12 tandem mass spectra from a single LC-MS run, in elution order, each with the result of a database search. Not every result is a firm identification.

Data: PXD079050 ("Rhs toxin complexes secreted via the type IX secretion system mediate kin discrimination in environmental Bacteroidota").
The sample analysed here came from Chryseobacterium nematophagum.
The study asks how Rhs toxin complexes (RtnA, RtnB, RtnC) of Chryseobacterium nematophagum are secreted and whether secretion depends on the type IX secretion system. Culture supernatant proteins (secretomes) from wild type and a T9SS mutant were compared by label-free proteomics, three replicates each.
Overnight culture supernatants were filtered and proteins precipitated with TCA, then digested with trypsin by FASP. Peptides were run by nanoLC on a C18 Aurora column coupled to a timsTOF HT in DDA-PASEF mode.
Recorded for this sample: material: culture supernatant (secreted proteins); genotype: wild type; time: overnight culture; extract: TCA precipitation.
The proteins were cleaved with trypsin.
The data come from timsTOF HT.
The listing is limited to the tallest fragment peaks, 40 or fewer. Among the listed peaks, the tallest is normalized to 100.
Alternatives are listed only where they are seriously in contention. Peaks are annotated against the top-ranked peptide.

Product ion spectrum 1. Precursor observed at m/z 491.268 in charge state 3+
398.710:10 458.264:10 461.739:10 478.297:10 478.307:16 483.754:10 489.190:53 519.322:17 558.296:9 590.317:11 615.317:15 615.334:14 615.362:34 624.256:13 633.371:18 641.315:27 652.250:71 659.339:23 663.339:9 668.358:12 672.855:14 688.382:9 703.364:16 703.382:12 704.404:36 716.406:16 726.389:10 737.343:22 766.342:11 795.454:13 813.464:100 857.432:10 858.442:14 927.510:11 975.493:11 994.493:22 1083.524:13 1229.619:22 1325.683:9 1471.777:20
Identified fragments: b4 458.264, y4 478.307, y10++ 558.296, y5 615.362, b6-H2O 641.315, b6 659.339, b12++ 663.339, y6 716.406, y7-H2O 795.454, y7 813.464, b8 857.432, y8 927.510, b9 994.493, b12 1325.683
Best match: KLN[+0.9840]TSNPTHLAFK
Match confidence: medium, 70%

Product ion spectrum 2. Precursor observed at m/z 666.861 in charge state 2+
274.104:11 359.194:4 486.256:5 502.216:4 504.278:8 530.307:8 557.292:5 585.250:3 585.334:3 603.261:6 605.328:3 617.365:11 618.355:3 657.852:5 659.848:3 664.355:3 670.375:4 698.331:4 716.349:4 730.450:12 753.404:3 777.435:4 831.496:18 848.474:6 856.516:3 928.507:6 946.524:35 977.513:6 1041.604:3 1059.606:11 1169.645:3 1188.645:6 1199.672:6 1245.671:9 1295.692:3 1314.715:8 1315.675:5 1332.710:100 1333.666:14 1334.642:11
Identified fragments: b3 274.104, b5 502.216, y4 504.278, y9++ 530.307, b6-H2O 585.250, b6 603.261, y5 617.365, precursor-H2O++ 657.852, b7-H2O 698.331, b7 716.349, y6 730.450, y7 831.496, y8-H2O 928.507, y8 946.524, y9-H2O 1041.604, y9 1059.606, y10 1188.645, y11 1245.671, precursor 1332.710
Best match: SGQ[+0.9840]IN[+0.9840]TIIDNKK
Match confidence: high, 99%
Cleavages seen: 8 of 11

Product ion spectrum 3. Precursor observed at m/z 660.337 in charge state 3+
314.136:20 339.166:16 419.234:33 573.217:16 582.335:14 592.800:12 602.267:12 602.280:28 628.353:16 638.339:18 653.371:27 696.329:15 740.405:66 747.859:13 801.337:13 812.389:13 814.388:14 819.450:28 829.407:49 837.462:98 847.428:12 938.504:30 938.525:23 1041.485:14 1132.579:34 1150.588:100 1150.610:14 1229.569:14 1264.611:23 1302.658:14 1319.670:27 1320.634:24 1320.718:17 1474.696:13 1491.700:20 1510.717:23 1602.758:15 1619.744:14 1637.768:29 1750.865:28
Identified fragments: PDT internal 314.136, y9++ 419.234, y6 582.335, y7 653.371, y15-H2O++ 696.329, y8 740.405, b9-NH3 812.389, y9-H2O 819.450, b9 829.407, y9 837.462, y10 938.504, b11 1041.485, y12-H2O 1132.579, y12 1150.588, y16 1510.717
Best match: LNLGATSGN[+0.9840]PDTPSAGIHGAK
Match confidence: low, 40%
Next best: LN[+0.9840]LGATSGNPDTPSAGIHGAK (very low, 35%); LNLGATSGNPDTPSAGIHGAK isolated at M+1 (very low, 5%)

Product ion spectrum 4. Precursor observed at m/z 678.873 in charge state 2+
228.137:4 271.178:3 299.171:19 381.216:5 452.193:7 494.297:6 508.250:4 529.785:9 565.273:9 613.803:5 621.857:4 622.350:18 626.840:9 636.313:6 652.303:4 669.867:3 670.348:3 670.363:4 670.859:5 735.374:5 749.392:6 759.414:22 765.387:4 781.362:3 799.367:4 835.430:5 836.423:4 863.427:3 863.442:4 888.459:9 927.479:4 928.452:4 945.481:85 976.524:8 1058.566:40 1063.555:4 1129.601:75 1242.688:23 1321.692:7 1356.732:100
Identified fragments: b2 228.137, a3 271.178, b3 299.171, y3 381.216, GQ[+0.9840]HQ internal 452.193, y4 494.297, Q[+0.9840]HQL internal 508.250, y9++ 529.785, y11++ 621.857, y5 622.350, precursor-H2O++ 669.867, precursor-NH3++ 670.348, precursor-H2O++ isotope 670.363, precursor-H2O++ 2nd isotope 670.859, b7 735.374, y6 759.414, b8 863.442, y7 888.459, y8-H2O 927.479, y8-NH3 928.452, y8 945.481, b9 976.524, y9 1058.566, b10 1063.555, y10 1129.601, y11 1242.688, precursor 1356.732
Best match: NLAIGQ[+0.9840]HQLSFK
Match confidence: high, 99%
Cleavages seen: 10 of 11

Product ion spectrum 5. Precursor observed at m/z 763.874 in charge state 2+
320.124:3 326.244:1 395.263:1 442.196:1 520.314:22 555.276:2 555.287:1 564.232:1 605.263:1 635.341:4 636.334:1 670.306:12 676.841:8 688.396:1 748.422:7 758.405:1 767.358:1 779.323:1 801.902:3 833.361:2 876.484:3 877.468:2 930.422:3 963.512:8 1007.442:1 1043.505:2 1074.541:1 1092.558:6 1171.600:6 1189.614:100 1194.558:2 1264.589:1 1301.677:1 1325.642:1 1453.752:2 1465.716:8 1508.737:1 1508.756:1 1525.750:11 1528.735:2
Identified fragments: b3-H2O 320.124, PQ[+0.9840]SQ internal 442.196, y4 520.314, PQ[+0.9840]SQI internal 555.276, b5 564.232, y5 635.341, PQ[+0.9840]SQID internal 670.306, y11++ 676.841, y6 748.422, b7 779.323, y7 876.484, y8 963.512, b9 1007.442, y9-H2O 1074.541, y9 1092.558, y10-H2O 1171.600, y10 1189.614
Best match: SSYPQ[+0.9840]SQIDPYIK
Match confidence: low, 50%
Next best: SSYPQ[+0.9840]SQLDPYIK (low, 50%)
Mass alone cannot separate the I and L versions.

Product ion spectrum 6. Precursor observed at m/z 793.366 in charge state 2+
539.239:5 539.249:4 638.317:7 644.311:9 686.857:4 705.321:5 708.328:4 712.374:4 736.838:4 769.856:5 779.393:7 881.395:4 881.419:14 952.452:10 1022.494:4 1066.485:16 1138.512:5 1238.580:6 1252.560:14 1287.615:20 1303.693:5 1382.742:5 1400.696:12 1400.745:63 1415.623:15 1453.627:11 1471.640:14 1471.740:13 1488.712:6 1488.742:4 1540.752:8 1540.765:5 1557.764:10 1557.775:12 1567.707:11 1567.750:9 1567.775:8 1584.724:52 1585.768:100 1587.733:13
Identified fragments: y4 539.249, y5 638.317, b7 705.321, y12++ 708.328, y13++ 736.838, y7 881.419, y8 952.452, y9 1066.485, y11 1252.560, y12 1415.623
Best match: IGYN[+0.9840]ANAGWVDNYK
Match confidence: medium, 70%
Next best: IGYNAN[+0.9840]AGWVDNYK (very low, 15%)
Same sequence; the site is what is uncertain.

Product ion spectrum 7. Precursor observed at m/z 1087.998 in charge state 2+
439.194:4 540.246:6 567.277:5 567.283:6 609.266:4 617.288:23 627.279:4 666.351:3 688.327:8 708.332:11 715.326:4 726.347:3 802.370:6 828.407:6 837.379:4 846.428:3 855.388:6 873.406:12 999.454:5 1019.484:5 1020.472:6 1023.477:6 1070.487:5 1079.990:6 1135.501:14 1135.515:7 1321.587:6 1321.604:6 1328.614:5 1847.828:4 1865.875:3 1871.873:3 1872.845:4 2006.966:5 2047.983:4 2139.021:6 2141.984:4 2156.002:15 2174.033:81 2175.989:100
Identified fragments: y5 567.283, y6 666.351, b7-H2O 715.326, b8-H2O 828.407, b8 846.428, y9 999.454, y12 1328.614, y17 1872.845, precursor 2174.033
Best match: TTVTDNTLSLQ[+0.9840]GM[+15.9949]EVSMTTK isolated at M+1
Match confidence: medium, 75%

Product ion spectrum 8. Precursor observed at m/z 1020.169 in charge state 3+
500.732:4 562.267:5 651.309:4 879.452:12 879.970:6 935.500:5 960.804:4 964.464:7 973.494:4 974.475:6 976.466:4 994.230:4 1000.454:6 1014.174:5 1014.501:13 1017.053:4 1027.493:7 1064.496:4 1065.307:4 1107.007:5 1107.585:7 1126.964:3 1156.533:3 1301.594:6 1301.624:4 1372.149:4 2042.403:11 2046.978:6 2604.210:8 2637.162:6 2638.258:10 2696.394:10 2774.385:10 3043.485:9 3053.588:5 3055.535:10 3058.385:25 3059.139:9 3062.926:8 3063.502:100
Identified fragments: b9++ 500.732, b6-H2O 562.267, b12++ 651.309, y16++ 879.452, y9 935.500, y18-H2O++ 964.464, y18++ 973.494, b17++ 976.466, b9 1000.454, precursor-H2O+++ 1014.174, precursor-NH3+++ 1014.501, y11 1107.585, b21++ 1156.533, b12 1301.594, y25 2774.385
Best match: AVNHGTYQQ[+0.9840]IGMPFYDKTASTLSTELGK
Match confidence: low, 45%
Next best: AVNHGTYQ[+0.9840]QIGMPFYDKTASTLSTELGK (very low, 35%); AVN[+0.9840]HGTYQQIGMPFYDKTASTLSTELGK (very low, 10%)
Same sequence; the site is what is uncertain.

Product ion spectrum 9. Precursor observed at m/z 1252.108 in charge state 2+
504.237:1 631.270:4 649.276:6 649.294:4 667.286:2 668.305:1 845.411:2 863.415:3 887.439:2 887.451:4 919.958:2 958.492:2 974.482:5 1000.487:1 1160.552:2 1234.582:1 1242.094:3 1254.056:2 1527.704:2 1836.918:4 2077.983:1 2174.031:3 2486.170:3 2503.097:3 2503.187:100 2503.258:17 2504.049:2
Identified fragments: b5 504.237, b6-H2O 649.276, b6 667.286, b8-H2O 845.411, b8 863.415, y8 887.451, b9-H2O 958.492, y9 974.482, y18++ 1000.487, y11 1160.552, y14 1527.704, y17 1836.918, y20 2174.031, precursor 2503.187
Best match: ESISSYPVLGFYDASPENTQ[+0.9840]VAK
Match confidence: low, 50%
Next best: ESISSYPVLGFYDASPEN[+0.9840]TQVAK (very low, 35%)
Same sequence; the site is what is uncertain.

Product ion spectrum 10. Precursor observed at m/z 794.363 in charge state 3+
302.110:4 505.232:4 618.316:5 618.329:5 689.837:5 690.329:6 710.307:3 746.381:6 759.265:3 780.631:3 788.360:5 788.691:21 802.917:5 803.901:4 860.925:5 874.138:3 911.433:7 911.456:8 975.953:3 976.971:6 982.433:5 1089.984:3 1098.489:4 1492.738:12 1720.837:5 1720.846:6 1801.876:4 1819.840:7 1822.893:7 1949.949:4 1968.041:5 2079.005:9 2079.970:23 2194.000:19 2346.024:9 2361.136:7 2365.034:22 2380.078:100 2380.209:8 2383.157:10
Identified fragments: b2 302.110, y4 505.232, y5 618.316, y11++ 690.329, y6 746.381, precursor-H2O+++ 788.360, precursor-NH3+++ 788.691, y14++ 860.925, y15++ 911.433, y16++ 975.953, b16++ 982.433, y12 1492.738, y14 1720.837, y17 2079.970
Best match: WDEETDIIN[+0.9840]HYFAQISENR
Match confidence: fairly high, 85%
Cleavages seen: 10 of 18

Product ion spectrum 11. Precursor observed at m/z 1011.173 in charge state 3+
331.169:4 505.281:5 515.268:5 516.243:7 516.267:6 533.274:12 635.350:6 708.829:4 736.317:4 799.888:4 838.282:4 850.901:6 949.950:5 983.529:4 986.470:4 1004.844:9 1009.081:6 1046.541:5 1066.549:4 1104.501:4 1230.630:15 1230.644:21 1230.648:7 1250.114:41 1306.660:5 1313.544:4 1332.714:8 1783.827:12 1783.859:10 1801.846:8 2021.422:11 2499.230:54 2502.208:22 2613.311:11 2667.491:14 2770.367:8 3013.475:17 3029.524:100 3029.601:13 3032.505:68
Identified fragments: a5 505.281, b5-H2O 515.268, b5-NH3 516.243, b5 533.274, b14++ 850.901, b16++ 949.950, y11 1230.644, y21++ 1250.114, y22++ 1306.660, b15-H2O 1783.827, b15 1801.846, y21 2499.230, y24 2770.367
Best match: FNSALPYAEKWYQ[+0.9840]TTPDNLEAVMTLK
Match confidence: low, 45%

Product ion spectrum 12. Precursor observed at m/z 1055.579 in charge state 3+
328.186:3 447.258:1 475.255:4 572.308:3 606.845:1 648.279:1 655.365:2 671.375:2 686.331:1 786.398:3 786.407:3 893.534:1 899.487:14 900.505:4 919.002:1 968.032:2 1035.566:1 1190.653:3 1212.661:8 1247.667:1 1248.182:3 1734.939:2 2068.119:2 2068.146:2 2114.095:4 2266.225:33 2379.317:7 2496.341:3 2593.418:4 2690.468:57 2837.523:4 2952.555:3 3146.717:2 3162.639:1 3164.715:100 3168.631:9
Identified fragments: b3 328.186, a4 447.258, b4 475.255, b5 572.308, b6 671.375, b7 786.407, b8 899.487, y11 1212.661, y24++ 1247.667, b17-H2O 1734.939, y20 2068.119, y22 2266.225, y23 2379.317, y25 2593.418, y26 2690.468, y27 2837.523, y28 2952.555, precursor 3164.715
Best match: VLDFPVDLPTGPITSTVTVPSTAVEN[+0.9840]KPLR
Match confidence: medium, 75%